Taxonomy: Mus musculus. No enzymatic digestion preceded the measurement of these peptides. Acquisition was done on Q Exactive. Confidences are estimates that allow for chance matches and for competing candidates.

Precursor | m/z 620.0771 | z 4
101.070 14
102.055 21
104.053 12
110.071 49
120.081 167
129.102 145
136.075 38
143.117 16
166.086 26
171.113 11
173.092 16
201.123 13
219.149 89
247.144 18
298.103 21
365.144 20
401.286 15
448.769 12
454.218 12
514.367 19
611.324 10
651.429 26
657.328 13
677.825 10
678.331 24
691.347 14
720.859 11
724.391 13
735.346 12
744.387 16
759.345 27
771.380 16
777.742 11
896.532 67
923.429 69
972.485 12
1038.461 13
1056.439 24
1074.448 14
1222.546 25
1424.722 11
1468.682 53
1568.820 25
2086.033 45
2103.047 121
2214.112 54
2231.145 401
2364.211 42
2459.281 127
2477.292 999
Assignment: FVKAGSRYEDSNNLGTSHLLRL
Est. probability: 90%
Modified residues: none | Calculated mass: 2476.2823 Da | Explained intensity: 74% | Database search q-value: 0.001
Ion assignments:
E immonium 102.055
H immonium 110.071
F immonium 120.081
Y immonium 136.075
internal-LG-CO 143.117
internal-LG 171.113
a2 219.149
b2 247.144
y3 401.286
y8^2 448.769
y4 514.367
y5 651.429
b12^2 677.825
y20^3 744.387
y8 896.532
b13 1468.682
y19-NH3 2086.033
y19 2103.047
y20-NH3 2214.112
y20 2231.145
p 2477.292